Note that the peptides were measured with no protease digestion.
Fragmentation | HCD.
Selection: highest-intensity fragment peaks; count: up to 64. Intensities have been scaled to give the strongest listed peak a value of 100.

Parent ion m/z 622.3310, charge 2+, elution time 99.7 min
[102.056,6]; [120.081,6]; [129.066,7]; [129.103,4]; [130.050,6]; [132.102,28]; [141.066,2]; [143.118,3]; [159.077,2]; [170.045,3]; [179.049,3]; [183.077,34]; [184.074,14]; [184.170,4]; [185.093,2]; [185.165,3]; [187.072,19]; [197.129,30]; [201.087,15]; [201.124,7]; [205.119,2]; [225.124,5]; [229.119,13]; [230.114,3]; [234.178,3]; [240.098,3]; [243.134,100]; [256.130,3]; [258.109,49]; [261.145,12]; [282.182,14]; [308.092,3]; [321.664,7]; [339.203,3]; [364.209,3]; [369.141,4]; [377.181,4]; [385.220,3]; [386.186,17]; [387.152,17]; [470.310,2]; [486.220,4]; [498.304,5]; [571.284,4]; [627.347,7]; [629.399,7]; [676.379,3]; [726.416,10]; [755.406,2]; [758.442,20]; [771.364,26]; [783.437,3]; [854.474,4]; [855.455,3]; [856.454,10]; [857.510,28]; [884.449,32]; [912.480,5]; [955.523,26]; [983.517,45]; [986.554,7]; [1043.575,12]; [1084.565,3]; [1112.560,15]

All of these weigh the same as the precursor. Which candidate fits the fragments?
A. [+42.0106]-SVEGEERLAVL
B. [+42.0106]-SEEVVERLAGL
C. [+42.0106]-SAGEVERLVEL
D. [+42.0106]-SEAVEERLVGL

Answer: C
b and y ions with a match: 4 for A, 3 for B, 17 for C and 3 for D.

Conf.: 99%
What each peak is: 132.10 y1 | 261.15 y2 | 629.40 y5 | 758.44 y6 | 857.51 y7 | 986.55 y8 | 1043.58 y9 | 130.05 b1 | 201.09 b2 | 258.11 b3 | 387.15 b4 | 486.22 b5 | 771.36 b7 | 386.19 b7++ | 884.45 b8 | 983.52 b9 | 1112.56 b10 | 243.13 y2-H2O | 183.08 b2-H2O | 240.10 b3-H2O | 369.14 b4-H2O | 377.18 b7-H2O++ | 102.06 a1 | 230.11 a3 | 856.45 a8 | 955.52 a9 | 1084.57 a10 | 129.07 internal-AG | 159.08 internal-GE-CO | 187.07 internal-GE | 201.12 internal-EV-CO | 229.12 internal-EV | 385.22 internal-VER | 498.30 internal-VERL